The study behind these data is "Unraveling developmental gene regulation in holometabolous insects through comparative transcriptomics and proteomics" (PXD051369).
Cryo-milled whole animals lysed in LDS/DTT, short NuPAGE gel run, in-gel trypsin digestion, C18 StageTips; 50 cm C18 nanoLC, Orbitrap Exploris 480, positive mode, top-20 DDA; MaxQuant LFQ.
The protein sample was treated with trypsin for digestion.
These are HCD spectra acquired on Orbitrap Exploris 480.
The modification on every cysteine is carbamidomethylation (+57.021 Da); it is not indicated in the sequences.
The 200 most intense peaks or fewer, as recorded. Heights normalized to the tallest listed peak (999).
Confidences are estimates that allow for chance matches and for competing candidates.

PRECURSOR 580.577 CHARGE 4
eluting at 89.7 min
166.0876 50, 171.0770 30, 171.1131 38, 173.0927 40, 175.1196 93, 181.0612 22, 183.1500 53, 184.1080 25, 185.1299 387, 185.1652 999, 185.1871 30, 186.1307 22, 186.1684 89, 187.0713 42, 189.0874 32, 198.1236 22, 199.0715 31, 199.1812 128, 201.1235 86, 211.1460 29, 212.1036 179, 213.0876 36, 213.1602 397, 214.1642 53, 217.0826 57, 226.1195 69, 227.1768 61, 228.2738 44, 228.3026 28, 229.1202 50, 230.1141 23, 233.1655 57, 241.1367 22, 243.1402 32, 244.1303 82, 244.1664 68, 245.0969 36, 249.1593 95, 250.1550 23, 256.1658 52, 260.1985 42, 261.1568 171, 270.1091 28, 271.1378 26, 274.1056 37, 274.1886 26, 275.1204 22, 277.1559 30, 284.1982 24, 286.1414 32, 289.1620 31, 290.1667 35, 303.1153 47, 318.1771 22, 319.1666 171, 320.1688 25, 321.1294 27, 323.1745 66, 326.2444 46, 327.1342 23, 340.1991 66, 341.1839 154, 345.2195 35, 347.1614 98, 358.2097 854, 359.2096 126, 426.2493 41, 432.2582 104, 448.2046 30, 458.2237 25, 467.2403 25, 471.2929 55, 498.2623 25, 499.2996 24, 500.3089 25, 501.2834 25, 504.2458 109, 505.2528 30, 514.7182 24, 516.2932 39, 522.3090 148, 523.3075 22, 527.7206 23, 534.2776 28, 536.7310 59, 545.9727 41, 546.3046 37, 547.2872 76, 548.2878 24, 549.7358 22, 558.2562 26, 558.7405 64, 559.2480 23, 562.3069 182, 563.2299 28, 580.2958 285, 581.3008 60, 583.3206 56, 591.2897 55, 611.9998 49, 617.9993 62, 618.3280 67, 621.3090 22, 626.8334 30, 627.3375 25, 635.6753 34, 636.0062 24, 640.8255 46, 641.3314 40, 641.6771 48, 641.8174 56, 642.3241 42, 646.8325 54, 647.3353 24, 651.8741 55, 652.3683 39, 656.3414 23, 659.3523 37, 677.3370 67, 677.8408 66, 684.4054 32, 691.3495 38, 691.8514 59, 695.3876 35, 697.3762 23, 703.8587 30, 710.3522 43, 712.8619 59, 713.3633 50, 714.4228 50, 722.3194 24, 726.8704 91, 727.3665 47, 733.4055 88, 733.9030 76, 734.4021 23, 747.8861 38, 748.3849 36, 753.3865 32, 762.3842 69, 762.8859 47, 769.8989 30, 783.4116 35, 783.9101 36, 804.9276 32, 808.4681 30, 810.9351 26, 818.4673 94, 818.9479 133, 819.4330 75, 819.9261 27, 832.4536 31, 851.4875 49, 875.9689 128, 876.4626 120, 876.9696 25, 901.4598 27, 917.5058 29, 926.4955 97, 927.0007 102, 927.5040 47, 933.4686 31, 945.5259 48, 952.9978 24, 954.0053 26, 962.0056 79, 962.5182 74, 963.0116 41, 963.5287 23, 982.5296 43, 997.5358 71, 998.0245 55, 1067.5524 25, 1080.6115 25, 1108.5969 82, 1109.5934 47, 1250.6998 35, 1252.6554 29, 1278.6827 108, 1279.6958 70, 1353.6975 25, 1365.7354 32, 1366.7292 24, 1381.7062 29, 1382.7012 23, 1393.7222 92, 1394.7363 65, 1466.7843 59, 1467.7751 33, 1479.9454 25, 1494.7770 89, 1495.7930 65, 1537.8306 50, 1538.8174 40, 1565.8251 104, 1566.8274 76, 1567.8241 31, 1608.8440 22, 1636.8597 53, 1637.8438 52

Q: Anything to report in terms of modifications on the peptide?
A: No, none to report.

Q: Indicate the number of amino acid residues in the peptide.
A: Residue count: 21.

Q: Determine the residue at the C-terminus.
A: K, that is, lysine.

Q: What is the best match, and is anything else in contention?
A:
1. VILAATDGLYHLRPDNVIPNK 0.99

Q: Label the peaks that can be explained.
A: 185.1652: a2, 358.2097: y3, 213.1602: b2, 261.1568: y2, 341.1839: y3-NH3, 875.9689: y15++, 359.2096: y3 13C, 876.4626: y15++ 13C, 927.0007: y16++ 13C, 926.4955: y16++, 818.4673: y14++, 186.1684: a2 13C, 733.4055: y12++, 244.1303: y2-NH3, 962.0056: y17++, 733.9030: y12++ 13C, 997.5358: y18++, 618.3280: y16+++ 13C, 340.1991: y3-H2O, 617.9993: y16+++, 471.2929: y4, 651.8741: y11++, 214.1642: b2 13C, 256.1658: LAA internal, 641.6771: y17+++, 927.5040: y16++ 13C2, 326.2444: b3, 545.9727: b15+++, 546.3046: b15+++ 13C, 274.1056: TDG internal, 286.1414: DGL internal, 684.4054: b7, 917.5058: y16-H2O++, 876.9696: y15++ 13C2, 952.9978: y17-H2O++, 734.4021: y12++ 13C2, 327.1342: PDN internal

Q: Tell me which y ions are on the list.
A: y2, y3, y4, y11, y12, y14, y15, y16, y17 and y18.

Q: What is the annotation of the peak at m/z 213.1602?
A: It is b2 at m/z 213.1602: the first 2 residues (VI), charge 1+.

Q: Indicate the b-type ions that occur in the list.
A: b2, b3, b7 and b15.